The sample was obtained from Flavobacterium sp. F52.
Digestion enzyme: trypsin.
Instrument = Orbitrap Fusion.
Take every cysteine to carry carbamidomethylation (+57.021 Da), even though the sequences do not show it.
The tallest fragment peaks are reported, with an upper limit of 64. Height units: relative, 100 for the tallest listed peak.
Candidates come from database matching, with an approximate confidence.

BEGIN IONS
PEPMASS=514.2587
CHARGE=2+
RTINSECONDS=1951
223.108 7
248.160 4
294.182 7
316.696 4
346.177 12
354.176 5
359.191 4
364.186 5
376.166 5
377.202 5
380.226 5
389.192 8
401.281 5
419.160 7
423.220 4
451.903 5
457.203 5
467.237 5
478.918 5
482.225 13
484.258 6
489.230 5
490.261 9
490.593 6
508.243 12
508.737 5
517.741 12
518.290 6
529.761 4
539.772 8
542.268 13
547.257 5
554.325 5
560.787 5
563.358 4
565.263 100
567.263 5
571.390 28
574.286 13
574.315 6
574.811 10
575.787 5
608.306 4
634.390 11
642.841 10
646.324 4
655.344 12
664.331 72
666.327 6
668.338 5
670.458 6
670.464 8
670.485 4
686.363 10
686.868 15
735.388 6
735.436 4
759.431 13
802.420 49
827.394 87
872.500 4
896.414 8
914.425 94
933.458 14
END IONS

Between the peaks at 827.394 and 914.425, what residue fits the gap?
The two peaks differ by 87.031; this matches serine (S), residue mass 87.032.

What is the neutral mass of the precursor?
1026.503 Da, from (m/z − 1.00728) × 2.

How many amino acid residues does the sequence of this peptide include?
Peptide length = 9 residues.

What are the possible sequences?
ISYVGMETK (prob. 99%)

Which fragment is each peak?
248.160 is y2, 377.202 is y3, 508.243 is y4, 565.263 is y5, 664.331 is y6, 827.394 is y7, 914.425 is y8, 364.186 is b3, 359.191 is y3-H2O, 547.257 is y5-H2O, 646.324 is y6-H2O, 896.414 is y8-H2O, 346.177 is b3-H2O, 419.160 is GMET internal